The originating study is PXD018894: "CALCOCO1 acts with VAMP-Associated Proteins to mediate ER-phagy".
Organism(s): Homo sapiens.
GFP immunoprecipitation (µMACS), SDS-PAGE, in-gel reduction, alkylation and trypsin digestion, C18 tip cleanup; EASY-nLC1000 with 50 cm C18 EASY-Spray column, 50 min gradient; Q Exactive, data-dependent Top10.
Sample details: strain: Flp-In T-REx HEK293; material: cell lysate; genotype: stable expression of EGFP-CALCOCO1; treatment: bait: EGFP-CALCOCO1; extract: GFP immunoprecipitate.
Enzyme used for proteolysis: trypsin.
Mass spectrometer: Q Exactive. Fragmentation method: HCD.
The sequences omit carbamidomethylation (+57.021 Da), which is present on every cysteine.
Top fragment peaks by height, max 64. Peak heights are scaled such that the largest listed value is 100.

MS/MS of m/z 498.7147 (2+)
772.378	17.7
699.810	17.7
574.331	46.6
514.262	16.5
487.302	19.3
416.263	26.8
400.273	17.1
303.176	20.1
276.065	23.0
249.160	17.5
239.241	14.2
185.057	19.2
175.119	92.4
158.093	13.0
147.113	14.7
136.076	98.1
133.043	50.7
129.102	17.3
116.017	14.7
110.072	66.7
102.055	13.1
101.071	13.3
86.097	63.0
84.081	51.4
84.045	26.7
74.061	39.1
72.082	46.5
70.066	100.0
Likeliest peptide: CDM[Oxidation]SALQR
Probability: 0.99
Formula: C37H65N13O15S2 | Precursor mass error: -1.6 ppm | Bonds covered: 6 of 7 | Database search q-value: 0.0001 | From protein: SWI/SNF-related matrix-associated actin-dependent regulator of chromatin subfamily A member 4 (SMARCA4, P51532)
Fragment ions: y1 175.119, y2 303.176, y3 416.263, y4 487.302, y5 574.331, b2 276.065, y1-NH3 158.093, a1 133.043, immonium Q-NH3 84.045, immonium L/I 86.097, immonium Q 101.071